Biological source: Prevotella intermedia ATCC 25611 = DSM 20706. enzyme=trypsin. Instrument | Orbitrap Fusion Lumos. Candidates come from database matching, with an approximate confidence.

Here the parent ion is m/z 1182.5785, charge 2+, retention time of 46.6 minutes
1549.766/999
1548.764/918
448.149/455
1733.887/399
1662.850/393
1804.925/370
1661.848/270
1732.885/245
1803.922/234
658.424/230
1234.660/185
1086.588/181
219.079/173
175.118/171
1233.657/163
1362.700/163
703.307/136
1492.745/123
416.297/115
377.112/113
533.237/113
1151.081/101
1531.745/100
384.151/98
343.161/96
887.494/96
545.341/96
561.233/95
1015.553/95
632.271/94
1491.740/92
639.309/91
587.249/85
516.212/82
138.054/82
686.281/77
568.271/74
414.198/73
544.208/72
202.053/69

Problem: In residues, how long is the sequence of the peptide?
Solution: A total of 21 residues.

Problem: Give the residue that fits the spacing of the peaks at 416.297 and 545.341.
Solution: The spacing comes out at 129.044. That corresponds to glutamate (E), residue mass 129.043.

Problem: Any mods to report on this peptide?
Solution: Yes, the following: oxidation on M2.

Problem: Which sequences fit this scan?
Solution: AM[Oxidation]NDIAAIGEEFAQNDIELKR
How sure: very high, 99%

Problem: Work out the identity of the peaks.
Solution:
175.118 → y1
219.079 → b2
343.161 → int(NDI)
377.112 → int(M[Oxidation]ND)
384.151 → b4-CH4SO
414.198 → int(NDIA)
416.297 → y3
448.149 → b4
533.237 → a5
544.208 → b5-NH3
545.341 → y4
561.233 → b5
568.271 → b6-CH4SO
632.271 → b6
639.309 → b7-CH4SO
658.424 → y5
686.281 → b7-NH3
703.307 → b7
887.494 → y7
1015.553 → y8
1086.588 → y9
1233.657 → y10
1234.660 → y10 isotope
1362.700 → y11
1491.740 → y12
1492.745 → y12 isotope
1531.745 → y13-NH3
1548.764 → y13
1549.766 → y13 isotope
1661.848 → y14
1662.850 → y14 isotope
1732.885 → y15
1733.887 → y15 isotope
1803.922 → y16
1804.925 → y16 isotope

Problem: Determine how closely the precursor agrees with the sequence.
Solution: Taking 1182.5786 as the calculated m/z, the error equals -0.1 ppm.

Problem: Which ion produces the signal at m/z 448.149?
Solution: The peak at m/z 448.149 belongs to b4, i.e. the first 4 residues (AMND), charge 1+.